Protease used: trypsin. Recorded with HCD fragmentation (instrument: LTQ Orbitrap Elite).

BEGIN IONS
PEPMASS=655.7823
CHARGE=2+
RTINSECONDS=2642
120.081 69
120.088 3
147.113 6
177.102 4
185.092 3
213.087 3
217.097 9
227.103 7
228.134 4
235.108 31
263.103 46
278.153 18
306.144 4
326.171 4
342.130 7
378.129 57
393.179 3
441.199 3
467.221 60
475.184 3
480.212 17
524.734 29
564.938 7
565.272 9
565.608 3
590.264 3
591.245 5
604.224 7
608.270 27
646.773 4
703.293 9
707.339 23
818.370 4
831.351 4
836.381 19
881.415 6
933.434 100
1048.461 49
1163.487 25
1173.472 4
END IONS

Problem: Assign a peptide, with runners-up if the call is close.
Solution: FDDPEVQSDMK
Confidence: very high

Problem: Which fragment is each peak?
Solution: 120.08: immonium F | 147.11: y1 | 185.09: internal DP-CO | 213.09: internal DP | 227.10: internal PE | 228.13: internal VQ | 235.11: a2 | 263.10: b2 | 278.15: y2 | 326.17: internal PEV | 342.13: internal DPE | 378.13: b3 | 393.18: y3 | 441.20: internal DPEV | 467.22: y8^2 | 475.18: b4 | 480.21: y4 | 524.73: y9^2 | 590.26: y5-H2O | 591.25: y5-NH3 | 604.22: b5 | 608.27: y5 | 646.77: prec-H2O^2 | 703.29: b6 | 707.34: y6 | 818.37: y7-H2O | 831.35: b7 | 836.38: y7 | 933.43: y8 | 1048.46: y9 | 1163.49: y10

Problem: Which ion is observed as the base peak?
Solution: m/z 933.434, ion y8, the last 8 residues (PEVQSDMK), charge 1+.